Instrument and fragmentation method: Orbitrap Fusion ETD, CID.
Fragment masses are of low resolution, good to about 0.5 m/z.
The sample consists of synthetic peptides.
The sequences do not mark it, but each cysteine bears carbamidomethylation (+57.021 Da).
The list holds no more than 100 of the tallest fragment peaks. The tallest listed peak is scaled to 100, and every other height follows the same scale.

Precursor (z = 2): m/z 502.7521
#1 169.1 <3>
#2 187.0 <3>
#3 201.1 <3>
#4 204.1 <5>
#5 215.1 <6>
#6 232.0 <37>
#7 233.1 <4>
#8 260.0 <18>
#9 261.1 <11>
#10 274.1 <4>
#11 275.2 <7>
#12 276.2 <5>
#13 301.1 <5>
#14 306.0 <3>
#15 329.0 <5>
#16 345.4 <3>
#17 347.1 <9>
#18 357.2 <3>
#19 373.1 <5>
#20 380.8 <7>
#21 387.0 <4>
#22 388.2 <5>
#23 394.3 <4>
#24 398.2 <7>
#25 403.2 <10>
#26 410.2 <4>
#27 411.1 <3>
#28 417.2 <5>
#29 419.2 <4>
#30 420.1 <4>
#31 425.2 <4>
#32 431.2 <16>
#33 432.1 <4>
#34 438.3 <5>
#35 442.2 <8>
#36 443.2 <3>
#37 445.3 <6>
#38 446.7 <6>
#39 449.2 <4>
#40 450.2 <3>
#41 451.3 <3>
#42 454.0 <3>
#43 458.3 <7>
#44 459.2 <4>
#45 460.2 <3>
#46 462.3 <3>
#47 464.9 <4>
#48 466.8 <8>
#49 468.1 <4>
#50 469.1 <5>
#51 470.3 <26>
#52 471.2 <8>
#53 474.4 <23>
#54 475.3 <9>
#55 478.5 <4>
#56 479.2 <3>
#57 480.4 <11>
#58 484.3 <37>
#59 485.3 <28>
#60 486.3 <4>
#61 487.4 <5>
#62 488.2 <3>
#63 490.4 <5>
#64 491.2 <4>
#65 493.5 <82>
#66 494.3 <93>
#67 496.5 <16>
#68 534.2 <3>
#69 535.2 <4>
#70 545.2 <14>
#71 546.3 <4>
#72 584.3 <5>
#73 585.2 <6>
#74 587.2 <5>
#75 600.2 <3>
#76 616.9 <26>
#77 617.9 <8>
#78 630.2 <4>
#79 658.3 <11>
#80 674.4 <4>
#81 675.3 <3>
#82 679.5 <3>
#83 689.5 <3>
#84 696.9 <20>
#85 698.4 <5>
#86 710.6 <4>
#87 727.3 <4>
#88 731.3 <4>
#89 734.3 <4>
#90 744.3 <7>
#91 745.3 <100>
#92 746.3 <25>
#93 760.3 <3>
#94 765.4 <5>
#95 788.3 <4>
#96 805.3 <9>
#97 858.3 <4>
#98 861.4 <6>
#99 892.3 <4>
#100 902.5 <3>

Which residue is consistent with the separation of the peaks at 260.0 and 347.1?
The interval measures 87.1 and matches serine (S), residue mass 87.0.

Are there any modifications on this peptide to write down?
No modification to report.

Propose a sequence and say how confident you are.
CVSLFHGGK
ID confidence: near certain

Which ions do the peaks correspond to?
| m/z | ion |
|---|---|
| 187.0 | y2-NH3 |
| 204.1 | y2 |
| 232.0 | a2 |
| 260.0 | b2 |
| 261.1 | y3 |
| 329.0 | b3-H2O |
| 347.1 | b3 |
| 398.2 | y4 |
| 442.2 | b4-H2O |
| 443.2 | b4-H2O+i |
| 493.5 | precursor-H2O^2 |
| 545.2 | y5 |
| 546.3 | y5+i |
| 658.3 | y6 |
| 727.3 | y7-H2O |
| 744.3 | b6 |
| 745.3 | y7 |
| 746.3 | y7+i |
| 858.3 | b8 |

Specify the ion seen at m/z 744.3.
m/z 744.3 represents b6, namely the first 6 residues (CVSLFH), charge 1+.